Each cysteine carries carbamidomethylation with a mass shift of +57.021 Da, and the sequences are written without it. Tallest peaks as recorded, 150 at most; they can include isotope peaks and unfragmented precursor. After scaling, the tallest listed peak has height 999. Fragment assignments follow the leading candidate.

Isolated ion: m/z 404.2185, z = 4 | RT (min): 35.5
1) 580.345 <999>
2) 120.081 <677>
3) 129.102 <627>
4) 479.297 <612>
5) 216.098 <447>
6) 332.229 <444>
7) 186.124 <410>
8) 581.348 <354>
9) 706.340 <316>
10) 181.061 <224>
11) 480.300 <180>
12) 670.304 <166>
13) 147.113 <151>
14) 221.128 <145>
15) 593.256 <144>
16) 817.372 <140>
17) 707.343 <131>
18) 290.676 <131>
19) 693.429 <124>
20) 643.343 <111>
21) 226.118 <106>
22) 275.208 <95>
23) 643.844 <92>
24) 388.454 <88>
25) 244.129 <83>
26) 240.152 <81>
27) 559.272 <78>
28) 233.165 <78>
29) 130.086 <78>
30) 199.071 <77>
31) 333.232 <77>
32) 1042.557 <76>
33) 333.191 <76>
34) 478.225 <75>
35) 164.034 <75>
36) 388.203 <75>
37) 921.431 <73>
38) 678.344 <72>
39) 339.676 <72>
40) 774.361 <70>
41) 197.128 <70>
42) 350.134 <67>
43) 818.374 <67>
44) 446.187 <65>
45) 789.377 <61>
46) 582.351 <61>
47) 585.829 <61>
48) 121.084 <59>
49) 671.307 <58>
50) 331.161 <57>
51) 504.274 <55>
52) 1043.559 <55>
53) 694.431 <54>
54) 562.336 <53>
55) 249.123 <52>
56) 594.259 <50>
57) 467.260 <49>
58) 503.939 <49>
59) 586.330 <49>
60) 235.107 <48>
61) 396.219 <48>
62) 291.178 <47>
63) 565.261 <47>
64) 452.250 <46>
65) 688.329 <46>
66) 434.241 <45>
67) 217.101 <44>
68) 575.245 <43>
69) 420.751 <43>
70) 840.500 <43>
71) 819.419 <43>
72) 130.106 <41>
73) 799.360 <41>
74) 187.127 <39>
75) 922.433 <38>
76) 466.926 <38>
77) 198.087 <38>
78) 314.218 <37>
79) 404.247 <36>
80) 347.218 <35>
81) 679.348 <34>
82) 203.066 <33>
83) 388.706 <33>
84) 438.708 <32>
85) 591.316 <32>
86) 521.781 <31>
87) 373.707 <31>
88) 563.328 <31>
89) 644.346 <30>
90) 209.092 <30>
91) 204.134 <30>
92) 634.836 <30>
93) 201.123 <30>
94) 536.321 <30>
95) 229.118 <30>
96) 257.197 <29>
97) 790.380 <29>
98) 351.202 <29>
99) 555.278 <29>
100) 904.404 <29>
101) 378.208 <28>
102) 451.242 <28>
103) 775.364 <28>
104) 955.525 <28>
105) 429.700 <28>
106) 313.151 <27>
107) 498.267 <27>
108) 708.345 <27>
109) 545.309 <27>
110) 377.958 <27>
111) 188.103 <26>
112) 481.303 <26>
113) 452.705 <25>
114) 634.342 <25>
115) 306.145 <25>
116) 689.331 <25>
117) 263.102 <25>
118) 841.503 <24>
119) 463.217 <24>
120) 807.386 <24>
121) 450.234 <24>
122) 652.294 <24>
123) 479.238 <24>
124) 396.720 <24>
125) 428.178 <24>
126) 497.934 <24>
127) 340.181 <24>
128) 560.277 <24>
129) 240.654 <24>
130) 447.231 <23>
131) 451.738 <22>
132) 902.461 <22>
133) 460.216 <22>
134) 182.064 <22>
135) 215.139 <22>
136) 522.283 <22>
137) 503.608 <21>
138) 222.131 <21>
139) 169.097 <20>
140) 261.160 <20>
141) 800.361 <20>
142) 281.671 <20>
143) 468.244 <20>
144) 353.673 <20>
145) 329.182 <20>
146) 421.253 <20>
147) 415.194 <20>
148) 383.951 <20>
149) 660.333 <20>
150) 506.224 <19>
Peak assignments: 147.113 y(1) +K | 275.208 y(2) +K | 332.229 y(3) +G | 479.297 y(4) +F | 240.152 y(4)(2+) | 580.345 y(5) +T | 290.676 y(5)(2+) | 693.429 y(6) +I | 347.218 y(6)(2+) | 840.500 y(7) +F | 420.751 y(7)(2+) | 955.525 y(8) +D | 1042.557 y(9) +S | 521.781 y(9)(2+) | 585.829 y(10)(2+) +K | 643.343 y(11)(2+) +D | 466.926 y(12)(3+) +I | 216.098 b(2) +SQ | 329.182 b(3) +I | 774.361 b(7) | 921.431 b(8) +F | 129.102 y(1)-18 | 130.086 y(1)-17 | 257.197 y(2)-18 | 314.218 y(3)-18 | 562.336 y(5)-18 | 281.671 y(5)-18(2+) | 634.342 y(11)-18(2+) | 634.836 y(11)-17(2+) | 198.087 b(2)-18 | 199.071 b(2)-17 | 555.278 b(5)-17 | 904.404 b(8)-17 | 452.705 b(8)-17(2+) | 188.103 a(2) | 186.124 GK internal | 197.128 IT-18 internal | 201.123 ID-28 internal | 203.066 SD internal | 215.139 IT internal | 221.128 TF-28 internal | 229.118 ID internal | 233.165 FI-28 internal | 235.107 DF-28 internal | 244.129 DK internal | 249.123 TF internal | 261.160 FI internal | 263.102 DF internal | 306.145 TFG internal | 313.151 DKS-18 internal | 331.161 DKS internal | 333.191 FGK internal | 350.134 SDF internal | 434.241 TFGK internal | 446.187 DKSD internal | 463.217 SDFI internal | 120.081 immonium F | 121.084 immonium F+i | 130.106 y(1)-18+i | 187.127 GK internal+i | 217.101 b(2)+i | 222.131 TF-28 internal+i | 240.654 y(4)(2+)+i | 291.178 y(5)(2+)+i | 333.232 y(3)+i | 421.253 y(7)(2+)+i | 467.260 y(12)(3+)+i | 480.300 y(4)+i | 481.303 y(4)+2i | 522.283 y(9)(2+)+i | 581.348 y(5)+i | 582.351 y(5)+2i | 586.330 y(10)(2+)+i | 643.844 y(11)(2+)+i | 644.346 y(11)(2+)+2i | 694.431 y(6)+i | 775.364 b(7)+i | 841.503 y(7)+i | 922.433 b(8)+i | 1043.559 y(9)+i
Match: SQIDKSDFITFGKK - secure
Modified residues: none
Molecular formula: C73H116N18O23
Theoretical neutral mass: 1612.8461 Da
Explained intensity: 70%
Precursor neutral mass: 1612.845 Da

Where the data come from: Organism(s): Homo sapiens. The method of fragmentation was HCD.